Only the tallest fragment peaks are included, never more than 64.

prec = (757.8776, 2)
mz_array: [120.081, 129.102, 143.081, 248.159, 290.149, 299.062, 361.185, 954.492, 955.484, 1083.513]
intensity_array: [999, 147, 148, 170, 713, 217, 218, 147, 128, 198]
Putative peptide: AAFAAEGKTEGYATK (probable)
PTMs: none
Monoisotopic mass: 1513.7413 Da
Precursor error: -0.4 ppm
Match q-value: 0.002
From protein: 60S ribosomal protein L13 (AFUA_4G04460, Q4W9L9)
Position in protein: 148-162
Residues whose order the peaks leave open: G7-A13, T14-K15
Peak labels: 120.081 is immonium F, 129.102 is y1-H2O, 143.081 is b2, 248.159 is y2, 290.149 is b3, 361.185 is b4, 954.492 is y9, 1083.513 is y10

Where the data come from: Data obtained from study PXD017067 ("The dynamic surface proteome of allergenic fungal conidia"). The digesting enzyme was trypsin. For these measurements the instrument was Q Exactive.